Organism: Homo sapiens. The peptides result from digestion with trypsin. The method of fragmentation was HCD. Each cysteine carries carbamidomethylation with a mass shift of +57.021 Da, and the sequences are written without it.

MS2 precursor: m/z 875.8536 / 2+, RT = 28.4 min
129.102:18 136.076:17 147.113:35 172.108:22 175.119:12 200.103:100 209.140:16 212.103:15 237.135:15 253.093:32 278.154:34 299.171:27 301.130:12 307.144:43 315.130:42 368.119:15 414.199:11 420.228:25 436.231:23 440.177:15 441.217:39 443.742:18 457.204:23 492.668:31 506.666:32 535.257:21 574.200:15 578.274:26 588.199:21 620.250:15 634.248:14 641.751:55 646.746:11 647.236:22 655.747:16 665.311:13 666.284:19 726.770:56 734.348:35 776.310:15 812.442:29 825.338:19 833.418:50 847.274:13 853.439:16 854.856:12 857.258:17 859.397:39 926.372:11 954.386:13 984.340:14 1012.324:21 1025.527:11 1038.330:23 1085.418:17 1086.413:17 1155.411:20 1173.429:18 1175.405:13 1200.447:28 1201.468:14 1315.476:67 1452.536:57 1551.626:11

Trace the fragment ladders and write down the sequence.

Neutral mass 1749.693 Da (precursor m/z 875.8536, 2+).

We read the y series from the C-terminus, starting from water plus a proton (19.018):
y1 147.113: +128.095 = K
y2 278.154: +131.041 = M
y3 441.217: +163.063 = Y
y4 578.274: +137.057 = H
y5 665.311: +87.037 = S
y6 825.338: +160.027 = C(+57.02)
y7 954.386: +129.048 = E
y8 1085.418: +131.032 = M
y9 1200.447: +115.029 = D
y10 1315.476: +115.029 = D
y11 1452.536: +137.060 = H
Intact peptide (MH+) less the final y ion: 298.16 = a stretch of undetermined residues

b series, read from the N-terminus, beginning at a proton (1.007):
b2 200.103: +199.096 = possibly A + Q (order not shown)
b3 299.171: +99.068 = V
b4 436.231: +137.060 = H
b6 666.284: +230.053 = possibly D + D
b8 926.372: +260.088 = possibly E + M (order not shown)
b10 1173.429: +247.057 = possibly C(+57.02) + S (order not shown)

Partial sequence: {199.096}VHDDMECSHYMK.

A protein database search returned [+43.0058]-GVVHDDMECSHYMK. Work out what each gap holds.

The gap of 199.096 is [+43.0058]-GV, calculated 199.096.
Its calculated mass is 1749.691 Da, and the precursor gives 1749.693.

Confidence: firm
Ions assigned:
ion	m/z
b2	200.103
y10	1315.476
y11	1452.536
y11++	726.770
y3	441.217
y1	147.113
y2	278.154
int. HD	253.093
y9	1200.447
b3	299.171
y4	578.274
b4	436.231
a2	172.108
b10-H2O	1155.411
y6	825.338
b6	666.284
y1-H2O	129.102
b10	1173.429
Y immonium	136.076
y8 13C	1086.413
y8	1085.418
b11++	655.747
int. VH-CO	209.140
int. HDD	368.119
int. VH	237.135
y12++	776.310
y5	665.311
y7	954.386
int. HY	301.130
b8	926.372
b11-H2O++	646.746